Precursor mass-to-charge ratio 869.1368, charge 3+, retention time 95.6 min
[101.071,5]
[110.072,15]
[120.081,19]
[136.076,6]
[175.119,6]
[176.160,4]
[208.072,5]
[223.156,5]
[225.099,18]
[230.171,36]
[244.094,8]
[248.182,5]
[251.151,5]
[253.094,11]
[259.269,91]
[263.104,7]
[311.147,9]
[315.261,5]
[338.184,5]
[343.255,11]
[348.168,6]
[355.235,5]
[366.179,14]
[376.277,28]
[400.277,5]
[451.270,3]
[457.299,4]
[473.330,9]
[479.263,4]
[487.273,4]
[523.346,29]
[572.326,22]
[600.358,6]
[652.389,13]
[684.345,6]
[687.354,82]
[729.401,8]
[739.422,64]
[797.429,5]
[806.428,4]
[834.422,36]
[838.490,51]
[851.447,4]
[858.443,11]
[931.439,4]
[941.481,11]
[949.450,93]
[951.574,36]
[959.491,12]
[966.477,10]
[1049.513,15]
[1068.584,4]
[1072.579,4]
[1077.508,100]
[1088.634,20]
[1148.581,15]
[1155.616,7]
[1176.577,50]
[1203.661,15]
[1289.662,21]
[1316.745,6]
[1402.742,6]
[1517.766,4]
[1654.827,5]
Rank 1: (tmt)-LGGDDFDQVIIDHLVSEFK(tmt)
Probability: 0.99
Mods: a TMT 6/10/11-plex tag on the N-terminus and a TMT 6/10/11-plex tag on K19; Formula: C113[13C]8H187N25[15N]2O36; Precursor mass error: +1.7 ppm; Explained intensity: 79%; Bond coverage: 18 of 18; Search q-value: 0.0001; Protein: Chaperone protein DnaK (dnaK, P17820); Location: 197-215; Organism: Bacillus subtilis; Precursor neutral mass: 2604.389 Da; Residues whose order the peaks leave open: none
Interpreted peaks:
[101.071,5] <immonium Q>
[110.072,15] <immonium H>
[120.081,19] <immonium F>
[136.076,6] <unassigned>
[175.119,6] <unassigned>
[176.160,4] <unassigned>
[208.072,5] <unassigned>
[223.156,5] <HL-CO internal>
[225.099,18] <DH-CO internal>
[230.171,36] <intact tag>
[244.094,8] <DQ internal>
[248.182,5] <unassigned>
[251.151,5] <HL internal>
[253.094,11] <DH internal>
[259.269,91] <unassigned>
[263.104,7] <DF internal>
[311.147,9] <unassigned>
[315.261,5] <a1>
[338.184,5] <unassigned>
[343.255,11] <b1>
[348.168,6] <unassigned>
[355.235,5] <unassigned>
[366.179,14] <IDH internal>
[376.277,28] <y1>
[400.277,5] <b2>
[451.270,3] <unassigned>
[457.299,4] <b3>
[473.330,9] <unassigned>
[479.263,4] <IIDH internal>
[487.273,4] <unassigned>
[523.346,29] <y2>
[572.326,22] <b4>
[600.358,6] <unassigned>
[652.389,13] <y3>
[684.345,6] <unassigned>
[687.354,82] <b5>
[729.401,8] <unassigned>
[739.422,64] <y4>
[797.429,5] <unassigned>
[806.428,4] <a6>
[834.422,36] <b6>
[838.490,51] <y5>
[851.447,4] <unassigned>
[858.443,11] <unassigned>
[931.439,4] <b7-H2O>
[941.481,11] <unassigned>
[949.450,93] <b7>
[951.574,36] <y6>
[959.491,12] <unassigned>
[966.477,10] <unassigned>
[1049.513,15] <a8>
[1068.584,4] <unassigned>
[1072.579,4] <unassigned>
[1077.508,100] <b8>
[1088.634,20] <y7>
[1148.581,15] <a9>
[1155.616,7] <unassigned>
[1176.577,50] <b9>
[1203.661,15] <y8>
[1289.662,21] <b10>
[1316.745,6] <y9>
[1402.742,6] <b11>
[1517.766,4] <b12>
[1654.827,5] <b13>

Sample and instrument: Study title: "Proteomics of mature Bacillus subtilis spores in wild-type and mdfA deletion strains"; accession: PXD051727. The sample derives from Bacillus subtilis PY79. The sample: strain: PY79; material: mature spores; extract: high pH reversed-phase peptide fraction; fraction: 3. Cleavage enzyme: trypsin. Note that the instrument was Orbitrap Fusion.